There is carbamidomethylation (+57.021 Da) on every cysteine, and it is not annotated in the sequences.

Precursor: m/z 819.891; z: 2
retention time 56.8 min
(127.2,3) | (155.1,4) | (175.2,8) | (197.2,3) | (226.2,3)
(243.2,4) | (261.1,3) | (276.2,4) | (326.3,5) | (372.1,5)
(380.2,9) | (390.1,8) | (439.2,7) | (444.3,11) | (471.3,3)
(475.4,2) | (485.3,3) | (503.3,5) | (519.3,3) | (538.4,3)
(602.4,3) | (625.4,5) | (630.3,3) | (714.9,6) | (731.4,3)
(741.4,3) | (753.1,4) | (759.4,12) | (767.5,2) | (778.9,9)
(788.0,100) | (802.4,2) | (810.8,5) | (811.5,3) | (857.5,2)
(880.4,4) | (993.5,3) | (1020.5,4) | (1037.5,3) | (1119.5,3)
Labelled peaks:
y1 +R: 175.2
y3 +LR: 444.3
y5 +AD: 630.3
y6 +E: 759.4
y6^2: 380.2
y8 +YD: 1037.5
y8^2: 519.3
y10^2 +IV: 625.4
b2 +[Acetyl]-AM[Oxidation]: 261.1
b3 +E: 390.1
b4 +I: 503.3
b5 +V: 602.4
b7 +YD: 880.4
y6-H2O: 741.4
y7-NH3: 857.5
y8-NH3: 1020.5
b2-H2O: 243.2
b3-H2O: 372.1
b4-H2O: 485.3
a4: 475.4
Best candidate: [Acetyl]-AM[Oxidation]EIVYDEADLRR (prob. 0.90)
Modified residues: acetylation on the N-terminus and oxidation on M2
Calculated monoisotopic mass: 1637.7719 Da
Matched intensity: 37%
Stretches of unproven order: A1-M2, Y6-D7, A9-D10, L11-R12

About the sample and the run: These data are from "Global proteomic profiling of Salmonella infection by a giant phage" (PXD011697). Recorded for this sample: organism: Salmonella enterica serovar Typhimurium; material: cells; medium: M9CA medium with glucose. Enzyme: trypsin. Data were collected on Orbitrap Fusion Lumos. Fragments were measured at unit resolution, so match them within 0.5 m/z.